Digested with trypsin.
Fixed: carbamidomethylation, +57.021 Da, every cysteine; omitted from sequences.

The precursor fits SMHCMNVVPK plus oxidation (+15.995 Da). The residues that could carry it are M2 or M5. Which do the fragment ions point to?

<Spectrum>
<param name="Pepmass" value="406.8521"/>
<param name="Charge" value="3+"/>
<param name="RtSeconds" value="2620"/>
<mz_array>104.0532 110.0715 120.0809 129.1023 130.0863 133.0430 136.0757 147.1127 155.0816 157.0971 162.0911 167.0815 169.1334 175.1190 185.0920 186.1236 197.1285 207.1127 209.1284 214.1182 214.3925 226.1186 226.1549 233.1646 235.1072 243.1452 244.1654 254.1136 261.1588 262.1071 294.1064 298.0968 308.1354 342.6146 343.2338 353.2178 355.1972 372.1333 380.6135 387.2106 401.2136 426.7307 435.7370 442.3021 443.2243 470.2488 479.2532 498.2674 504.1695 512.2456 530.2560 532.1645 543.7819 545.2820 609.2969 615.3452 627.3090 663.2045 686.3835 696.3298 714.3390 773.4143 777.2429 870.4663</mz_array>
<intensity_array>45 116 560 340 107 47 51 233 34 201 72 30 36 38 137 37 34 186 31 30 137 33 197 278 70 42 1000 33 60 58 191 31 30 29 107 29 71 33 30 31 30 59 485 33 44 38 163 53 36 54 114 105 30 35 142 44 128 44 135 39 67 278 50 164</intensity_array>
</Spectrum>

Assigned site M2: SM(+15.99)HCMNVVPK. When tested against b3 at 372.1333 and b4 at 532.1645, the placement at M2 holds and the placement at M5 does not.

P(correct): 95%
Assigned peaks: y1 at 147.1127; y2 at 244.1654; y3 at 343.2338; y4 at 442.3021; b3 at 372.1333; b4 at 532.1645; b5 at 663.2045; b6 at 777.2429; y1-H2O at 129.1023; y1-NH3 at 130.0863; y2-H2O at 226.1549; b3-CH4SO at 308.1354; b6-NH3^2 at 380.6135; a4 at 504.1695; imm. M at 104.0532; imm. H at 110.0715; imm. C(cam) at 133.0430